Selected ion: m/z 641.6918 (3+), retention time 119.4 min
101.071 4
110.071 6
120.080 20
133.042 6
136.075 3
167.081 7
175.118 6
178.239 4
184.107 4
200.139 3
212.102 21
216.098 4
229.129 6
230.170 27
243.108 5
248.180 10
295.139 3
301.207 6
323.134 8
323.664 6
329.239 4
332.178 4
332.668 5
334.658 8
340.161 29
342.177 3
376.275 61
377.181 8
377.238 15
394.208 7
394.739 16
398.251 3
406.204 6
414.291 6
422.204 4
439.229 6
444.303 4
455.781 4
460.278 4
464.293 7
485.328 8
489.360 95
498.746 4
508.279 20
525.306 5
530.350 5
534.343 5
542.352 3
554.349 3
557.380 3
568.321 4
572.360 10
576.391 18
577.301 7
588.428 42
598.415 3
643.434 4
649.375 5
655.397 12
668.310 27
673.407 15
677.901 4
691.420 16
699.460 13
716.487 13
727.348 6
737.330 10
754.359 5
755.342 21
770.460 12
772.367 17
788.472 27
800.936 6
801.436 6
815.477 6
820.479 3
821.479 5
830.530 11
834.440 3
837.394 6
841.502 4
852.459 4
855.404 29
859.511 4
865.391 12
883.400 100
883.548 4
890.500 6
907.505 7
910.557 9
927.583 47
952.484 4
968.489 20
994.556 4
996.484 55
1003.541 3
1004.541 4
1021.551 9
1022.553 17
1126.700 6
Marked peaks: 883.400 b5, 489.360 y2, 376.275 y1, 996.484 b6, 927.583 y6, 588.428 y3, 855.404 a5, 340.161 PNQ internal, 668.310 b3, 230.170 cleaved tag, 755.342 b4, 212.102 PN internal, 508.279 b2, 968.489 a6, 120.080 F immonium, 377.238 b1, 716.487 y4, 699.460 y4-NH3, 865.391 b5-H2O, 830.530 y5, 737.330 b4-H2O, 910.557 y6-NH3, 464.293 y6++, 727.348 a4, 133.042 C(cam) immonium, 439.229 PNQV internal, 243.108 NQ internal, 216.098 SQ internal, 101.071 Q immonium, 455.781 y6-NH3++, 184.107 PN-CO internal, 342.177 NQV internal
Proposed sequence: [TMT6plex]-FMC[Carbamidomethyl]SQLPNQVLK[TMT6plex]
P(correct): 99%
Modifications: a TMT 6/10/11-plex tag on the N-terminus, carbamidomethylation on C3 and a TMT 6/10/11-plex tag on K12
Molecular formula: C80[13C]8H145N19[15N]2O22S2
Precursor error: +0.6 ppm
Intensity explained: 62%
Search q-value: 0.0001
Species: Felis catus
Observed mass: 1922.054 Da

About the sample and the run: organism=Felis catus. The digest was prepared with trypsin. Acquisition instrument: Orbitrap Fusion Lumos.